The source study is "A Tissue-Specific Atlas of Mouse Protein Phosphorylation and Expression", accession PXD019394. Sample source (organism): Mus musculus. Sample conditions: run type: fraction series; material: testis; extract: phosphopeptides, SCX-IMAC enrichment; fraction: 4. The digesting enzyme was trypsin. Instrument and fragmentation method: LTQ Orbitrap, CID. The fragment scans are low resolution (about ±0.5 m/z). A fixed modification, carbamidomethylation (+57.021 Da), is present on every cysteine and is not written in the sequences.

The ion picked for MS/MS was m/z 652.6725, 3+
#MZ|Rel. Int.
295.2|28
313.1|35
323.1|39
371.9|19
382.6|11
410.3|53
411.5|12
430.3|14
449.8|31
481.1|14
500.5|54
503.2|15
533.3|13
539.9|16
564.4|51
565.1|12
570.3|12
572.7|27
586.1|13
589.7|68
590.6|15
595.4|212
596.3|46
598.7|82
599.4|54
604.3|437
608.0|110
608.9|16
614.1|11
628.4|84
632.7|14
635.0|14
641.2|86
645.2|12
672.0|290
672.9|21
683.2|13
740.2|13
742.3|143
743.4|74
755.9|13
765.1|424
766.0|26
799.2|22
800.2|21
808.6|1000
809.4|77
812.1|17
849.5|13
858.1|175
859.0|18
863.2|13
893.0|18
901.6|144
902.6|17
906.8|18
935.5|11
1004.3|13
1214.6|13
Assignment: GPSVSWSQQTRPAAAVTGR
How sure: secure, 99%
Modified residues: none
Theoretical neutral mass: 1954.9973 Da
Precursor error: -0.8 ppm
Explained intensity: 69%
Cleavages seen: 10 of 18
Species: Mus musculus
Neutral mass: 1954.996 Da
Cleavage: one end was not made by the enzyme
Peaks accounted for: y_8 = 742.3 | y_9^2+ = 449.8 | y_10^2+ = 500.5 | y_11^2+ = 564.4 | y_12^2+ = 628.4 | y_13^2+ = 672.0 | y_14^2+ = 765.1 | y_15^2+ = 808.6 | y_16^2+ = 858.1 | y_17^2+ = 901.6 | b_11^2+ = 608.0 | y_17-18^3+ = 595.4 | b_5-18 = 410.3 | b_11-18^2+ = 598.7 | a_4 = 313.1 | b_5-18 isotope = 411.5 | y_8 isotope = 743.4